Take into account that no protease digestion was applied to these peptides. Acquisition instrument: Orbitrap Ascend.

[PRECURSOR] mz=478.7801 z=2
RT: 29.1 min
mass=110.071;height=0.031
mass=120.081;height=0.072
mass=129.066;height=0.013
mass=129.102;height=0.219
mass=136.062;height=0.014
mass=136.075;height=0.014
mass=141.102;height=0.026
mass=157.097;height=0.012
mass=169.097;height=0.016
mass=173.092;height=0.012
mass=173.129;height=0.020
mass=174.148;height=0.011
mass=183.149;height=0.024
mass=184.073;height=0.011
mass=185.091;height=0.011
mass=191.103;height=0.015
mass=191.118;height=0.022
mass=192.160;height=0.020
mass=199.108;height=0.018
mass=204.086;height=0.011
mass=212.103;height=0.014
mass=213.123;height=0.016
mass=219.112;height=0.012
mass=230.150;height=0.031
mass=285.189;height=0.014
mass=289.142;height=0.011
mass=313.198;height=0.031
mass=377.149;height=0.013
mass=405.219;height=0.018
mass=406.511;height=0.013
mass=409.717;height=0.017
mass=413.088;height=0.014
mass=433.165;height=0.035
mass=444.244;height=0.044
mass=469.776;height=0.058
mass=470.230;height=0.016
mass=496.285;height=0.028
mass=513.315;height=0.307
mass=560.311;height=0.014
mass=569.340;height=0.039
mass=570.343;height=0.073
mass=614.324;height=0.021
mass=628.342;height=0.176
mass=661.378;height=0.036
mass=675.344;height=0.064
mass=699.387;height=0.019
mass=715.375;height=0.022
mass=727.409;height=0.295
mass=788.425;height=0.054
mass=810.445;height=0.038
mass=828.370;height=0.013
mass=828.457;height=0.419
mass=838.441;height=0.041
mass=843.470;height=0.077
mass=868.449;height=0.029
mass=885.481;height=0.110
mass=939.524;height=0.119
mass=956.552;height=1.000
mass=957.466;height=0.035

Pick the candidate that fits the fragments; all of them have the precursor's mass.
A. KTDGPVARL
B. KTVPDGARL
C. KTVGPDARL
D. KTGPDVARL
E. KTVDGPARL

It is E, KTVDGPARL. Matching b and y ions: 3 for A, 4 for B, 4 for C, 3 for D and 6 for E.

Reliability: 0.99
Peaks accounted for:
956.552 → precursor
828.457 → y8
513.315 → y5
727.409 → y7
628.342 → y6
469.776 → precursor-H2O++
444.244 → b4
810.445 → y8-H2O
230.150 → b2
496.285 → y5-NH3
213.123 → b2-NH3